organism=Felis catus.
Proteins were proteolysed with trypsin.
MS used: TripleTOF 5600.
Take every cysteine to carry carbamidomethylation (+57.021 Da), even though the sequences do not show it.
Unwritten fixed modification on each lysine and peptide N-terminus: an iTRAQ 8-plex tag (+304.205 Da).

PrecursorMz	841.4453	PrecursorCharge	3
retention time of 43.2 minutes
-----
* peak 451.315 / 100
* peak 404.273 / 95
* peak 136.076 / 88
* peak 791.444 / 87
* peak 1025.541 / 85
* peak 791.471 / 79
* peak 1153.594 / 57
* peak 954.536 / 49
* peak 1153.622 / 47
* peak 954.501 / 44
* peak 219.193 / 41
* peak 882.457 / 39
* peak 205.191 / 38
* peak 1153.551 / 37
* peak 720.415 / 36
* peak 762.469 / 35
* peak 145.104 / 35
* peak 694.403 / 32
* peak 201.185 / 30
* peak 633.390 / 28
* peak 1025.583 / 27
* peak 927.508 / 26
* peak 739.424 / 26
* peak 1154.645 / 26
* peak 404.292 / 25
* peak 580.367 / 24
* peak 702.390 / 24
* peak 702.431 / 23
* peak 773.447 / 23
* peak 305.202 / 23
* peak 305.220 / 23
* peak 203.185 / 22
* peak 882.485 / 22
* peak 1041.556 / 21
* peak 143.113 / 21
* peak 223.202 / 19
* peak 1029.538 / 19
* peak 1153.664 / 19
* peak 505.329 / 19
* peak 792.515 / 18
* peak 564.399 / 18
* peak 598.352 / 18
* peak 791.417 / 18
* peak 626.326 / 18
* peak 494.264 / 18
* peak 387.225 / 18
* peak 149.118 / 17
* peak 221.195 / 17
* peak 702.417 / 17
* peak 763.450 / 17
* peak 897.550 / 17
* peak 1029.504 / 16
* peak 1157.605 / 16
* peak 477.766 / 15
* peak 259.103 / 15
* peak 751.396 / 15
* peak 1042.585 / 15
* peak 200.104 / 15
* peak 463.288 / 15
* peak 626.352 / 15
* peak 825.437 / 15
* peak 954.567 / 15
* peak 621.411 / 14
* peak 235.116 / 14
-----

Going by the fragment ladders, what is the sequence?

The precursor ion at m/z 841.4453 carries charge 3+, so its neutral mass is 2521.314 Da.

y series (read from the C-terminus; start 19.018, water plus a proton):
y1 451.315: +432.297 = K(+304.21)
y2 580.367: +129.052 = E
y3 694.403: +114.036 = N
y4 825.437: +131.034 = M
y5 882.457: +57.020 = G
y6 1029.538: +147.081 = F
y7 1157.605: +128.067 = Q
Subtract the last y ion from the whole peptide (MH+): 1364.72 = a gap of unknown composition

b series read N-terminus first; origin at a proton (1.007):
b1 404.273: +403.266 = V with the terminal +304.21
b2 505.329: +101.056 = T
b3 633.390: +128.061 = Q
b4 720.415: +87.025 = S
b5 791.444: +71.029 = A
b7 1025.541: +234.097 = maybe A + Y, or F + S, or H + P; order not shown

The complement of y 1157.605 lies 340.18 from b 1025.541: a gap of unknown composition

Sequence with mass gaps: VTQSA[234.097 Da][340.18 Da]QFGMNEK.

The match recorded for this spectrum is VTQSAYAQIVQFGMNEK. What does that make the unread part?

234.097 Da is YA, whose residues add up to 234.100.
340.18 Da is QIV, whose residues add up to 340.211.
The peptide's calculated mass is 2521.346 Da.

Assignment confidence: very strong, 99%
What each peak is: 451.315 -> y1, 580.367 -> y2, 694.403 -> y3, 825.437 -> y4, 882.457 -> y5, 1029.538 -> y6, 1157.605 -> y7, 404.273 -> b1, 505.329 -> b2, 633.390 -> b3, 720.415 -> b4, 791.444 -> b5, 954.536 -> b6, 1025.541 -> b7, 1153.622 -> b8, 702.417 -> b4-18, 773.447 -> b5-18, 200.104 -> internal-AQ, 136.076 -> immonium Y